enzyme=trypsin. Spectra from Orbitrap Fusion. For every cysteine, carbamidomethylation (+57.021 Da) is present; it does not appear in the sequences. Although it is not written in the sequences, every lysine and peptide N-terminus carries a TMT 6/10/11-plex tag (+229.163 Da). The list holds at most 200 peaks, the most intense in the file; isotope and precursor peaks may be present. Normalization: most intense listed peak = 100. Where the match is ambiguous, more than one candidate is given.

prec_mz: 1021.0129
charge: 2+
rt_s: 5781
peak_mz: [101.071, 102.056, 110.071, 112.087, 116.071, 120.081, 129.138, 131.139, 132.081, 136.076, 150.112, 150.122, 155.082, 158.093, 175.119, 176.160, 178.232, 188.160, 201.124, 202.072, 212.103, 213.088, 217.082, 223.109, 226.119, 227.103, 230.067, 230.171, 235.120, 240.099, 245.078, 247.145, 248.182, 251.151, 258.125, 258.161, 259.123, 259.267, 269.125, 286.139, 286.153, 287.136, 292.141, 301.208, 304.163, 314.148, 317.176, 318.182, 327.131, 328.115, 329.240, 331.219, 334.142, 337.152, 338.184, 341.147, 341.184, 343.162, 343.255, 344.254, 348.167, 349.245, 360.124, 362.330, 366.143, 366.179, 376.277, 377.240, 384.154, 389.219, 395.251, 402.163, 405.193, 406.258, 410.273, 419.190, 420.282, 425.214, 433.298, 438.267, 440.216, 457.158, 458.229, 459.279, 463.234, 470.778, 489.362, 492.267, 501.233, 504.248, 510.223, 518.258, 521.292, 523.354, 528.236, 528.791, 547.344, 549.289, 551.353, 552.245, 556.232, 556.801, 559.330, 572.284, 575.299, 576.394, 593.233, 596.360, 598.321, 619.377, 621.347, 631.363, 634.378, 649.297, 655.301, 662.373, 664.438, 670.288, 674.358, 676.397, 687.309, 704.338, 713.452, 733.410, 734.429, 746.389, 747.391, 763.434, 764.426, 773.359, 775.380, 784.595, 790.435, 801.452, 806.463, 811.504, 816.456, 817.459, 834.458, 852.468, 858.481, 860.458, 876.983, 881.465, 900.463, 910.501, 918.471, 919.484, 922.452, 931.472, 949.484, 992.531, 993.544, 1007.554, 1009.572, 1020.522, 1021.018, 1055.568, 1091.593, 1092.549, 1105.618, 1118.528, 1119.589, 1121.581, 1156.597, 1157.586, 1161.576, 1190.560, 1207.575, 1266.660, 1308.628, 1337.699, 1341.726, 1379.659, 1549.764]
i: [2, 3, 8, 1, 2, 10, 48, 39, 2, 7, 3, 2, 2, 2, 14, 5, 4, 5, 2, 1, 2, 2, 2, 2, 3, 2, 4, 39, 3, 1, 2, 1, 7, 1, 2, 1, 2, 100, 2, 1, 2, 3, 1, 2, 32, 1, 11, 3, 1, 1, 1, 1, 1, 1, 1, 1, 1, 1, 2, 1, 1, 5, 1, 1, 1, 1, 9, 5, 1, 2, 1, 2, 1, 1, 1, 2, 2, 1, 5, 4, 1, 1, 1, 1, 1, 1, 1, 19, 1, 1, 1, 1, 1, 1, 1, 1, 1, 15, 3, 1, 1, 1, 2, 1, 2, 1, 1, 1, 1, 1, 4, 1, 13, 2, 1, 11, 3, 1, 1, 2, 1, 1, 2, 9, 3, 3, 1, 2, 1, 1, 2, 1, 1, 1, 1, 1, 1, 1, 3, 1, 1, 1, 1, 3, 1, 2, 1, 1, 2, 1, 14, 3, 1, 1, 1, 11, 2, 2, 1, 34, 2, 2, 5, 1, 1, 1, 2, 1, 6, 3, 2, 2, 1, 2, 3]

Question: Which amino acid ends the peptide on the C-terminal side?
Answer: Arginine, i.e. R.

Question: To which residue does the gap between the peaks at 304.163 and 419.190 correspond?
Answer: The difference is 115.027, which corresponds to aspartate (D), residue mass 115.027.

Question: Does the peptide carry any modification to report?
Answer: Yes. To report: deamidation on N7.

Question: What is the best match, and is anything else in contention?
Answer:
* FDGIATN(deam)AVFAWVDER (confident)

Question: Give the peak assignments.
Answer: 102.056 [imm E]; 112.087 [imm R-NH3]; 120.081 [imm F]; 129.138 [tag reporter]; 131.139 [tag reporter]; 158.093 [y1-NH3]; 175.119 [y1]; 230.171 [intact tag]; 286.139 [DGI internal]; 286.153 [y2-H2O]; 287.136 [y2-NH3]; 304.163 [y2]; 318.182 [AVF internal]; 349.245 [a1]; 377.240 [b1]; 389.219 [AVFA internal]; 402.163 [y3-NH3]; 405.193 [FAW internal]; 419.190 [y3]; 492.267 [b2]; 501.233 [y4-NH3]; 518.258 [y4]; 521.292 [a3]; 549.289 [b3]; 634.378 [a4]; 662.373 [b4]; 687.309 [y5-NH3]; 704.338 [y5]; 733.410 [b5]; 775.380 [y6]; 806.463 [a6]; 834.458 [b6]; 922.452 [y7]; 931.472 [b7-H2O]; 949.484 [b7]; 1021.018 [p^2]; 1091.593 [a9]; 1092.549 [y9]; 1119.589 [b9]; 1190.560 [y10-NH3]; 1207.575 [y10]; 1266.660 [b10]; 1308.628 [y11]; 1337.699 [b11]; 1379.659 [y12]; 1549.764 [y14]